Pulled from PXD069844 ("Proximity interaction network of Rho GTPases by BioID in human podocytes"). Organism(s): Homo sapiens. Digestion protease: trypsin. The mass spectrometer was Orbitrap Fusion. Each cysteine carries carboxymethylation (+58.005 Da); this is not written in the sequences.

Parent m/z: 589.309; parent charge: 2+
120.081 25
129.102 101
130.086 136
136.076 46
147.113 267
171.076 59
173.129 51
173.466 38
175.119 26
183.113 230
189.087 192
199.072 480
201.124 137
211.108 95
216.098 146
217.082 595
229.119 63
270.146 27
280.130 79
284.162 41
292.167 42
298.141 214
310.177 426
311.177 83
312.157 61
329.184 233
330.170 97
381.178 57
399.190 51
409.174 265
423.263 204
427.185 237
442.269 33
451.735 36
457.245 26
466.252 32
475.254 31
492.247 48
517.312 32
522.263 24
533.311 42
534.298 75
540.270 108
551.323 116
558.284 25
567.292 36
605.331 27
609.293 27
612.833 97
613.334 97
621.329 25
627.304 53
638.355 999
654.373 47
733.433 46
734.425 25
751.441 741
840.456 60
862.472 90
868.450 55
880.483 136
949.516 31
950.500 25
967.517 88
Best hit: (-17.03)-QVSELSQLYK [99%]
Mods: cyclisation to pyroglutamate on the N-terminus | Chemical formula: C53H84N12O18 | Monoisotopic mass: 1176.6027 Da | Matched intensity: 89% | Cleavages seen: 8 of 9 | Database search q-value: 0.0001 | Protein match: Ankycorbin (RAI14, Q9P0K7) | Residues the ladder does not order: Q1-V2
Assigned peaks: 147.113 -> y1; 310.177 -> y2; 423.263 -> y3; 551.323 -> y4; 638.355 -> y5; 751.441 -> y6; 880.483 -> y7; 967.517 -> y8; 211.108 -> b2; 298.141 -> b3; 427.185 -> b4; 540.270 -> b5; 627.304 -> b6; 868.450 -> b8; 129.102 -> y1-18; 130.086 -> y1-17; 292.167 -> y2-18; 533.311 -> y4-18; 534.298 -> y4-17; 621.329 -> y5-17; 733.433 -> y6-18; 862.472 -> y7-18; 475.254 -> y8-18^2; 280.130 -> b3-18; 409.174 -> b4-18; 522.263 -> b5-18; 609.293 -> b6-18; 183.113 -> a2; 270.146 -> a3; 399.190 -> a4; 840.456 -> a8; 173.129 -> int(LS-28); 189.087 -> int(SE-28); 199.072 -> int(SE-18); 201.124 -> int(LS); 216.098 -> int(SQ); 217.082 -> int(SE); 312.157 -> int(SEL-18); 329.184 -> int(LSQ); 330.170 -> int(SEL); 442.269 -> int(LSQL); 492.247 -> int(SQLY); 136.076 -> Imm-Y